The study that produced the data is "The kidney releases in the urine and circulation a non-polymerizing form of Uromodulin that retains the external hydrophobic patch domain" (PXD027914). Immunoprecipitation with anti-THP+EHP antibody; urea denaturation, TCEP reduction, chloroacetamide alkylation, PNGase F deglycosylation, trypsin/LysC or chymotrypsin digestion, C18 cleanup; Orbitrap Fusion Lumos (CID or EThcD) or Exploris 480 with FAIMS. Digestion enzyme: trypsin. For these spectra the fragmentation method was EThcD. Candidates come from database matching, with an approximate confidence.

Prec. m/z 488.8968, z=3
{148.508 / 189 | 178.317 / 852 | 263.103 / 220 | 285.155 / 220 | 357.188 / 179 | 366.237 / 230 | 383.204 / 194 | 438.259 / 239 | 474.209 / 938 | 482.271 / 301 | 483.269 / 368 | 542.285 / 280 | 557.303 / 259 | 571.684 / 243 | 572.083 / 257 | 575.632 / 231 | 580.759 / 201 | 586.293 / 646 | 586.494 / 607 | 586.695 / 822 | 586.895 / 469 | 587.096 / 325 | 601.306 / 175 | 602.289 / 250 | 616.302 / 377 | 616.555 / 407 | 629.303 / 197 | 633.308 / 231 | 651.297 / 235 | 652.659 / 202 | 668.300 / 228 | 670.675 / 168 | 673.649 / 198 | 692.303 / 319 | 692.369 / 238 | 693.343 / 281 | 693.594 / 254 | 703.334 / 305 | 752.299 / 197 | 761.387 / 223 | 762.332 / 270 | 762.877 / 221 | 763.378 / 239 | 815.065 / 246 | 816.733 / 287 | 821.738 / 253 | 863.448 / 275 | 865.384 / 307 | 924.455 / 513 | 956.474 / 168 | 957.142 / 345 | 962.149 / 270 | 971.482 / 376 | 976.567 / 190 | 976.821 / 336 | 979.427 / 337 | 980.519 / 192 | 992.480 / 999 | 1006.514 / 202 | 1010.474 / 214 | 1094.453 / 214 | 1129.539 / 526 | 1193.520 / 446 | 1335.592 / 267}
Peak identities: {"b2": 263.103, "c4": 474.209, "z6": 601.306, "z12++": 651.297, "c12++": 668.300, "c6": 752.299, "c7": 865.384, "c8": 979.427, "z9": 992.480, "c9": 1094.453, "z10": 1129.539, "c10": 1193.520, "c12": 1335.592}
Hits:
- FDGHDYLNDVAAK, 0.99
Calculated mass: 1463.6681 Da
Error: +0.3 ppm
Matched intensity: 25%
Bonds covered: 10 of 12
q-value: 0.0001
Measured neutral mass: 1463.669 Da
Residues whose order the peaks leave open: D5-Y6